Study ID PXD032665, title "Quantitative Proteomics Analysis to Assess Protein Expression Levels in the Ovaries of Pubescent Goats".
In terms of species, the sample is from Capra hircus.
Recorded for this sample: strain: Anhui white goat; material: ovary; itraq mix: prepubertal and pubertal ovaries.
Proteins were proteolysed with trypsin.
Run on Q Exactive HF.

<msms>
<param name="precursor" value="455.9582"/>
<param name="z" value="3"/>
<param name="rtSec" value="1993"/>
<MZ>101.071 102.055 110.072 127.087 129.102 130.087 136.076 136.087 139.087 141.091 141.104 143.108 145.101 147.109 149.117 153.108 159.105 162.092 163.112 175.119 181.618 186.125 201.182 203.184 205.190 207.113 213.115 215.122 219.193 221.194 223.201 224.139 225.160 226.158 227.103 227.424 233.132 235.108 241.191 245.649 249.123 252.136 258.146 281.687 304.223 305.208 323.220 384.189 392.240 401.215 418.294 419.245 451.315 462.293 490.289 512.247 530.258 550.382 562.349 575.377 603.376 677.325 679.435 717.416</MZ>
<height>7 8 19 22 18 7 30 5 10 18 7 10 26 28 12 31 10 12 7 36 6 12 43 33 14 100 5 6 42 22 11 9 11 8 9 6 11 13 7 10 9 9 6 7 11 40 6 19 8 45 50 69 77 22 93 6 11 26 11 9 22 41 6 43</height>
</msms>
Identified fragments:
y1 +K[iTRAQ8plex]	451.315
y1²⁺	226.158
y2 +V	550.382
b2 +[iTRAQ8plex]-NA	490.289
b3 +L	603.376
b4 +N	717.416
a2	462.293
a3	575.377
intact tag	305.208
Best candidate: [iTRAQ8plex]-NALNVVK[iTRAQ8plex]
Conf.: 0.95
Formula: C47[13C]14H108N16[15N]2O16 | Theoretical neutral mass: 1364.8601 Da | Mass error: -5.4 ppm | Share of listed intensity explained: 25% | Cleavages seen: 5 of 6